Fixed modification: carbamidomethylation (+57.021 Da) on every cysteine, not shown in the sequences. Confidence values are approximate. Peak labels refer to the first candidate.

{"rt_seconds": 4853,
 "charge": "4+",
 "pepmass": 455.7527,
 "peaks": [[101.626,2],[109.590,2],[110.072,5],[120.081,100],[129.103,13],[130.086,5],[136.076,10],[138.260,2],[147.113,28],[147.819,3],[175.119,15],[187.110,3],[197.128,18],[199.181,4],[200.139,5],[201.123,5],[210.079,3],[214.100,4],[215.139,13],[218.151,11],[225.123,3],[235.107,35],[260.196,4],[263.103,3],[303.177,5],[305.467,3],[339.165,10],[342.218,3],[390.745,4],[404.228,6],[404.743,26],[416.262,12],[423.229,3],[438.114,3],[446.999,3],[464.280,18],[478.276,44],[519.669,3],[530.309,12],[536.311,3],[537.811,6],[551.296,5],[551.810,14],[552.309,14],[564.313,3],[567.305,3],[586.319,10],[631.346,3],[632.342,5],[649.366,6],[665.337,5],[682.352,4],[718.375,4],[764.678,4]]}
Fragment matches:
mz,ion
120.08,Imm-F
175.12,y1
235.11,FS internal
303.18,y2
404.74,b7^2
416.26,y3
478.28,b8^2
530.31,y4
551.81,b9^2
552.31,b9^2 13C
586.32,b10-H2O^2
631.35,y5
632.34,y11-H2O^2
718.38,y6
Suggested sequence: RRPEVLGFFSTNLQR (prob. 0.99)
Monoisotopic mass: 1818.9853 Da
Precursor error: -2.0 ppm
Intensity explained: 55%
Bond coverage: 8 of 14
Protein's organism: Mus musculus
Precursor neutral mass: 1818.982 Da

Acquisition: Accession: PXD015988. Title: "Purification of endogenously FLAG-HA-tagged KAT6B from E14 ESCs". Species: Mus musculus. Conditions of this sample: strain: E14 embryonic stem cells; material: nuclear extract; genotype: endogenous N-terminal FLAG-HA-tagged Kat6b; treatment: FLAG affinity purification, bait KAT6B; extract: anti-FLAG pull-down eluate, in-gel trypsin digest. Digestion enzyme: trypsin. Fragment spectra were generated by HCD and measured on Orbitrap Fusion Lumos.